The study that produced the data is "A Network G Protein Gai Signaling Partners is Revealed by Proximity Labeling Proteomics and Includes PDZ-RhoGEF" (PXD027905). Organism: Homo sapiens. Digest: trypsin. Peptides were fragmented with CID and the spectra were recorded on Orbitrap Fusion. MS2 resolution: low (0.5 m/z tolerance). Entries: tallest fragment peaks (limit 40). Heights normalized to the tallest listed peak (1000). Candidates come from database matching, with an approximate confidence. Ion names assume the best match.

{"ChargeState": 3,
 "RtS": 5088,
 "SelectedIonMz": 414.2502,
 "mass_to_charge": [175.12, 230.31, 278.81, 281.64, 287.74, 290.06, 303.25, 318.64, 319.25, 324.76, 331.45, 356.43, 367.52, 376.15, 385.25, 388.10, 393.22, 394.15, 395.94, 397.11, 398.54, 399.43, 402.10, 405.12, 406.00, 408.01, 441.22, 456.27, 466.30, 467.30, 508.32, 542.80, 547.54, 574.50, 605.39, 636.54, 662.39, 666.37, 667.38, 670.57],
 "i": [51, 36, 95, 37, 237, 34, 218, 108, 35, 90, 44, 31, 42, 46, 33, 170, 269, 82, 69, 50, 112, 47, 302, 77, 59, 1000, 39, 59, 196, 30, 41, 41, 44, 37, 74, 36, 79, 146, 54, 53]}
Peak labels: 175.12 -> y1; 303.25 -> y5^2+; 318.64 -> b4^2+; 388.10 -> y7^2+; 395.94 -> b6^2+; 466.30 -> b2; 467.30 -> b2 iso1; 508.32 -> y4; 605.39 -> y5; 636.54 -> b4; 662.39 -> y6
Leading candidate: [+229.1629]-VHLGPGLYR [confident, 99%]
From protein: Roundabout homolog 4 (ROBO4, Q8WZ75)
Residues: 497-505
Taxon: Homo sapiens
Observed mass: 1239.729 Da